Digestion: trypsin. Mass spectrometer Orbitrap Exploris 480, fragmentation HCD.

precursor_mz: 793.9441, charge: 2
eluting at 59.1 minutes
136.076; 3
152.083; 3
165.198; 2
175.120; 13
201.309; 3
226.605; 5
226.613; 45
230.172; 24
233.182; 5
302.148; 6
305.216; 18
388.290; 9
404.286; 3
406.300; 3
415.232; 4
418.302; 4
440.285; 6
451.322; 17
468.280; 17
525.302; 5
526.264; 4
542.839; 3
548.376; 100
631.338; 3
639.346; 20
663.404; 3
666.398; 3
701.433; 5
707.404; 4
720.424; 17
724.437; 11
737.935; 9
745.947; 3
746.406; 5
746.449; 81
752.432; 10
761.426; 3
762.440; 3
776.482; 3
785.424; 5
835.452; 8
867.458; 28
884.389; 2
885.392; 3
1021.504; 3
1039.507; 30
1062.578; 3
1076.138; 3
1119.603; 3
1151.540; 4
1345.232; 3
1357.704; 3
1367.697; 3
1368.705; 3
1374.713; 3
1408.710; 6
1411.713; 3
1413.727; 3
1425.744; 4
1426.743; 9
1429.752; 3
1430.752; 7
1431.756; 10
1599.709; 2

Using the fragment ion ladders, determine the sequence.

Precursor m/z 793.9441, charge 2+, neutral mass 1585.874 Da.

y fragments, read from the C-terminus, starting with one water and one proton (19.018):
y1 451.322: +432.304 = K(+304.21)
y2 548.376: +97.054 = P
y3 663.404: +115.028 = D
y4 720.424: +57.020 = G
y5 835.452: +115.028 = D
y7 1062.578: +227.126 = perhaps A + R, or L/I + N, or Q + V (order unknown)
y8 1119.603: +57.025 = G
From the final y ion to the full peptide (MH+): 467.28 = Y with the terminal +304.21

b series | from N-terminus | start H+ (1.007):
b1 468.280: +467.273 = Y with the terminal +304.21
b2 525.302: +57.022 = G
b3 639.346: +114.044 = N
b4 752.432: +113.086 = L/I
b5 867.458: +115.026 = D
b7 1039.507: +172.049 = perhaps D + G (order unknown)
Interval from the last b ion to the full peptide (MH+ less H2O): 529.36 = perhaps K(+304.21) + P (order unknown)

It matches (tmtpro)-YGNLDGDPK(tmtpro), which is 1585.860 Da by calculation. The masses do not tell L from I, so that choice is not read from the ladders.

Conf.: high, 99%
Peak assignments:
548.376	y2
1039.507	b7
867.458	b5
639.346	b3
305.216	tag ion
451.322	y1
468.280	b1
720.424	y4
724.437	a4
752.432	b4
835.452	y5
440.285	a1
525.302	b2
785.424	precursor-NH3(2+)
663.404	y3
136.076	imm. Y
1021.504	b7-H2O
1062.578	y7
1119.603	y8